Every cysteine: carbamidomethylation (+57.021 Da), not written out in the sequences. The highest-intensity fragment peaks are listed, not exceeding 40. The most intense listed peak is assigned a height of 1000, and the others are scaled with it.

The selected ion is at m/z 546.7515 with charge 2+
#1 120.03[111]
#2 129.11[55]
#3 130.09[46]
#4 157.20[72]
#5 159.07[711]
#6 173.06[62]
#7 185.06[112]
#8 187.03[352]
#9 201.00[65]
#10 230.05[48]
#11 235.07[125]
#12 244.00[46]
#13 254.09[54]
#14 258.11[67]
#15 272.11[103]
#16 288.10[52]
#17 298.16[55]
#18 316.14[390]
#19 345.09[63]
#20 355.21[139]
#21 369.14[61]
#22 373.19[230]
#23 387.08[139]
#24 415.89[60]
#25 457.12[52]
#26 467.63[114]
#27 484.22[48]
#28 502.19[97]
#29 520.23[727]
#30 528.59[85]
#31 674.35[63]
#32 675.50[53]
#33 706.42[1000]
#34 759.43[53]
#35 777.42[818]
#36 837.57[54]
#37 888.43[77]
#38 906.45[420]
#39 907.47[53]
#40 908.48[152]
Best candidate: DAEAWFTSR(+10.01), probability 0.99
PTMs: a heavy SILAC label on R9
Molecular formula: C42[13C]6H67N9[15N]4O16
Theoretical neutral mass: 1091.4911 Da
Precursor error: -2.5 ppm
Backbone bonds with an ion: 7 of 8
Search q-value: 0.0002
Source protein: Keratin, type I cytoskeletal 19 (KRT19, P08727)
Species: Homo sapiens
Neutral mass: 1091.488 Da
Residues whose order the peaks leave open: D1-A2
Fragment assignments:
706.42,y5
777.42,y6
520.23,y4
906.45,y7
316.14,b3
187.03,b2
373.19,y3
908.48,b8
387.08,b4
355.21,y3-H2O
185.06,y1
120.03,imm. F
272.11,y2
502.19,y4-H2O
888.43,y7-H2O
369.14,b4-H2O
298.16,b3-H2O
254.09,y2-H2O
759.43,y6-H2O
907.47,y7+i
288.10,a3

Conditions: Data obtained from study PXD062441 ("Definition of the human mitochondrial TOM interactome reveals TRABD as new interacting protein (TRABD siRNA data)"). The sample was prepared from Homo sapiens. Digested with trypsin. Data were collected with HCD fragmentation on Orbitrap Ascend. MS2 resolution: low (0.5 m/z tolerance).